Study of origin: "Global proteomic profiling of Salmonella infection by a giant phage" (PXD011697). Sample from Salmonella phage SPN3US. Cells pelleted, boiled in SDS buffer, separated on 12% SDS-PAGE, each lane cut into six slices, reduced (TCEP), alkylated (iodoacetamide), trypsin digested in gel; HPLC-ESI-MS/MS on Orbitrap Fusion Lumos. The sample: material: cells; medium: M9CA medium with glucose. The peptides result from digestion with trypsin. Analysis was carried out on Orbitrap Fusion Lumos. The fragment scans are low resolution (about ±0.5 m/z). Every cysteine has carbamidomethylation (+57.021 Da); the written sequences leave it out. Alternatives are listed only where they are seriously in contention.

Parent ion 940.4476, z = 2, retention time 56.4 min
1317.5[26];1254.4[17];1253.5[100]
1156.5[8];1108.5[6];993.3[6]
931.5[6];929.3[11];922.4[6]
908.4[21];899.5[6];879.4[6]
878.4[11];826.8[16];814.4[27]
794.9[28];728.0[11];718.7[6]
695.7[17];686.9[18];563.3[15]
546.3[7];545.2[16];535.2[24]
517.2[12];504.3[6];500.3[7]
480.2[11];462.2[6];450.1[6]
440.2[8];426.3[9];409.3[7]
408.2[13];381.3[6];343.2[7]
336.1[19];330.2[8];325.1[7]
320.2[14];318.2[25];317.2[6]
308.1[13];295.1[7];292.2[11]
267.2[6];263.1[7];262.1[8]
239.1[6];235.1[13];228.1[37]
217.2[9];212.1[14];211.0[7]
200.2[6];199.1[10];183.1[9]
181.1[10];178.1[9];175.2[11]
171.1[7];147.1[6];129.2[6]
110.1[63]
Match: LNPTHPNIDYVM[+15.9949]YMR
P(correct): 55%
Other contenders: LNPTHPNIDYVMYM[+15.9949]R (45%)
These differ only in where the modification sits.
Measured neutral mass: 1878.881 Da
Peak labels for the first candidate: immonium H = 110.1, y1 = 175.2, b2-NH3 = 211.0, b2 = 228.1, b3-NH3 = 308.1, b3 = 325.1, b4-H2O = 408.2, b4 = 426.3, a5 = 535.2, b5-H2O = 545.2, b5 = 563.3, y11++ = 728.0, y13++ = 826.8, y6 = 878.4, y6 13C = 879.4, precursor-H2O++ = 931.5, y7 = 993.3, y10 = 1317.5